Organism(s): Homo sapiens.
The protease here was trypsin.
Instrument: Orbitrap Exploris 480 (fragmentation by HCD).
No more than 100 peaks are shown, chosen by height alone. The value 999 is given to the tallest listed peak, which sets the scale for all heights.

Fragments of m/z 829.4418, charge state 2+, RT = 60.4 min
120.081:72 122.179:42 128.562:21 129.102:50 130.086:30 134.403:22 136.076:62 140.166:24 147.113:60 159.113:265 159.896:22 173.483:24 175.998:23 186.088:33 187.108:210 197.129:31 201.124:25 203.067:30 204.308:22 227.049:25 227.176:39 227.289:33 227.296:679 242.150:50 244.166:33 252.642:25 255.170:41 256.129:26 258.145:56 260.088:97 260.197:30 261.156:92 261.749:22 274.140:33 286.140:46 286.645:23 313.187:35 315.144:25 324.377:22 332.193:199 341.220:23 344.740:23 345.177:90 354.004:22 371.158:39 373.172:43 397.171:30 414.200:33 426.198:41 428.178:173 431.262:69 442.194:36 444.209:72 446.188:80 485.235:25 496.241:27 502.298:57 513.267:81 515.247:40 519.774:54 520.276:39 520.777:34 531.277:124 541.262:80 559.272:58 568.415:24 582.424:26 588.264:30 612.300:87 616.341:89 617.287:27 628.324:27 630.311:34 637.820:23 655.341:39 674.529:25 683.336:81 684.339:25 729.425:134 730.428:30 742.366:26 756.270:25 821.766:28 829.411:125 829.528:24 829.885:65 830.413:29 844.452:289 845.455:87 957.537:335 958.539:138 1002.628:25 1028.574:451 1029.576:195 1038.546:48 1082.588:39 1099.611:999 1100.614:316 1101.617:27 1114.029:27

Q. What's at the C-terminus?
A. K, lysine.

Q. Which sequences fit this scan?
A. SVSDGIAALDLNAVANK - 99%

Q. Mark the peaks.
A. 129.102 (y1-18), 130.086 (y1-17), 147.113 (y1), 159.113 (a2), 186.088 (internal NA), 187.108 (b2), 203.067 (internal SD), 242.150 (internal GIA), 256.129 (b3-18), 260.088 (internal SDG), 261.156 (y2), 274.140 (b3), 286.140 (internal DGI), 313.187 (internal GIAA), 332.193 (y3), 371.158 (b4-18), 373.172 (internal SDGI), 414.200 (internal DLNA), 428.178 (b5-18), 431.262 (y4), 446.188 (b5), 502.298 (y5), 531.277 (a6), 541.262 (b6-18), 559.272 (b6), 612.300 (b7-18), 616.341 (y6), 630.311 (b7), 683.336 (b8-18), 684.339 (b8-18+i), 729.425 (y7), 730.428 (y7+i), 844.452 (y8), 845.455 (y8+i), 957.537 (y9), 958.539 (y9+i), 1028.574 (y10), 1029.576 (y10+i), 1082.588 (y11-17), 1099.611 (y11), 1100.614 (y11+i), 1101.617 (y11+2i)